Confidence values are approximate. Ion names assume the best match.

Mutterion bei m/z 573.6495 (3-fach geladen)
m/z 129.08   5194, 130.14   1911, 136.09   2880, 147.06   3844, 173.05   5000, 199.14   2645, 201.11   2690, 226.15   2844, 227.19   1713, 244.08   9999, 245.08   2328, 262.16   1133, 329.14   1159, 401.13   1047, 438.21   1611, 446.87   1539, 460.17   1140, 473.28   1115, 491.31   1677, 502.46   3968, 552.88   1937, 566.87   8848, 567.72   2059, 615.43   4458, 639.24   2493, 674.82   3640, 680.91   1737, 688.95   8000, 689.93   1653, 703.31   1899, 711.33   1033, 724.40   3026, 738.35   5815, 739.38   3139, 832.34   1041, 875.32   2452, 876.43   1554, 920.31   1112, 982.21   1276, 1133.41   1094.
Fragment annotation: y(1) +K 147.06, y(2) +P 244.08, y(8) 2+ 491.31, b(6) 639.24, b(8) +VH 875.32, b(8) 2+ 438.21, b(9) 2+ +Q 502.46, b(10) 2+ +E 566.87, b(11) 2+ +P 615.43, b(12) 2+ +F 688.95, y(1)-H2O 129.08, y(2)-H2O 226.15, y(4)-NH3 473.28, b(7) or b(13) 2+ 738.35, b(8) isotope 876.43
Putative peptide: ARPNTVVHQEPFVPK
Certainty: 99%
Lower-ranked matches: -
Mods: none
Calculated monoisotopic mass: 1717.9264 Da
Precursor error: +0.2 ppm
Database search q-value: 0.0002
Measured neutral mass: 1717.927 Da
Order not fixed by the main ion series: A1-V6

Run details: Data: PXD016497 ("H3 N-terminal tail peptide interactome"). Taxon: Xenopus laevis. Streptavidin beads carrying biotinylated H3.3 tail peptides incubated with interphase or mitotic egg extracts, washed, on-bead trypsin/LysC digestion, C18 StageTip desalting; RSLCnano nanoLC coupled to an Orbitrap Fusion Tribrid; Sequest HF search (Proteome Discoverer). Sample conditions: material: egg extract; extract: biotinylated H3.3 N-terminal tail peptide pull-down, streptavidin beads. Proteins were subjected to digestion with trypsin. Fragmentation | HCD. Fragment masses are of low resolution, good to about 0.5 m/z.